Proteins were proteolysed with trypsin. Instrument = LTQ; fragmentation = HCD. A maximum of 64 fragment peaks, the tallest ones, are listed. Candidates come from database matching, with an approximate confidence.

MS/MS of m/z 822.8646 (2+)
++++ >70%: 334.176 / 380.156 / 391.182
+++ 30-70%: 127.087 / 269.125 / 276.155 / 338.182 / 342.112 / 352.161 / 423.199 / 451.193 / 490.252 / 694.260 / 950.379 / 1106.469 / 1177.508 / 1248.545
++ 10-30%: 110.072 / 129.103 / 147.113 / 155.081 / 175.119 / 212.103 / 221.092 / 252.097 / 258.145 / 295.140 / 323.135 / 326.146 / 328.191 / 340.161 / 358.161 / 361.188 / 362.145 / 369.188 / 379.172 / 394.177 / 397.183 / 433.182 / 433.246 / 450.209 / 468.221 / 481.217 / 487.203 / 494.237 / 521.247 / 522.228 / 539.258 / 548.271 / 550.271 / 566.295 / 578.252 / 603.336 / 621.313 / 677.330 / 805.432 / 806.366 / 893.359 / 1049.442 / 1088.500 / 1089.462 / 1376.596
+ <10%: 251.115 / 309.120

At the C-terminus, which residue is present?
Y = tyrosine.

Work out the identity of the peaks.
y2 342.112, y5 694.260, y7 893.359, y8 950.379, y9 1049.442, y10 1106.469, y11 1177.508, y12 1248.545, y14 1376.596, b2 155.081, b3 269.125, b4 326.146, b5 397.183, b6 468.221, b7 539.258, b3-18 251.115, b3-17 252.097, b4-17 309.120, b5-18 379.172, b5-17 380.156, b6-18 450.209, b6-17 451.193, b7-18 521.247, b7-17 522.228, b9-18 677.330, a2 127.087, a5 369.188, int(PN) 212.103, int(PNGA) 340.161, int(QHSQ) 481.217, imm(H) 110.072

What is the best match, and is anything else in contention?
  GPNGAAAGVGAQHSQC[+57.0215]Y - 0.99

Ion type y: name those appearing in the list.
y2, y5, y7, y8, y9, y10, y11, y12 and y14.

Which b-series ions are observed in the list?
b2, b3, b4, b5, b6 and b7.

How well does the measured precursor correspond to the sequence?
The error is +2.2 ppm relative to the theoretical m/z of 822.8628.

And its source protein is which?
Pyruvate dehydrogenase E1 component subunit beta-1, mitochondrial (PDH2, Q38799), residues 149 to 165; number of other genes with the same peptide: 1.